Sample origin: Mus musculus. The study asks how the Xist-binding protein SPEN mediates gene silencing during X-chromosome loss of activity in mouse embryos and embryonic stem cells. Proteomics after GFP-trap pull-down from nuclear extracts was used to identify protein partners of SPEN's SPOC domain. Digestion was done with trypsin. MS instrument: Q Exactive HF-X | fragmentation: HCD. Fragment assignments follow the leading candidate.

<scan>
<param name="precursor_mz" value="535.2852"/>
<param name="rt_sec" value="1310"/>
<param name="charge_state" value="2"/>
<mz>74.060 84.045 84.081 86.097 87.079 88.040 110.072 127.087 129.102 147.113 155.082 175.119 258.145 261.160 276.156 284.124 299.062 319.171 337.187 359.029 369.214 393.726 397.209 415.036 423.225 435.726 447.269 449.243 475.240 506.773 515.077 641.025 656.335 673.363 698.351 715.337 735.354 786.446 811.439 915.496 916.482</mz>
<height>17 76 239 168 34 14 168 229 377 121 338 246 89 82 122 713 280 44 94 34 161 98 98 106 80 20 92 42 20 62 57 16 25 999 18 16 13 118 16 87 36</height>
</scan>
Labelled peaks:
y1 175.119
y3 319.171
y4 447.269
y6 673.363
y6^2+ 337.187
y7 786.446
y7^2+ 393.726
y8 915.496
y9^2+ 506.773
b2 155.082
b3 284.124
b4 397.209
y6-NH3 656.335
y8-H2O^2+ 449.243
a2 127.087
a4 369.214
internal-EK 258.145
immonium E-H2O 84.045
immonium K-NH3 84.081
immonium L/I 86.097
Proposed peptide: GPELPEKGSR, probability 99%
PTMs: none; Molecular formula: C45H76N14O16; Error: -0.5 ppm; Bond coverage: 7 of 9; Protein: Zinc finger CCCH domain-containing protein 13 (Zc3h13, E9Q784); Observed mass: 1068.556 Da; Order not fixed by the main ion series: P5-E6, G8-S9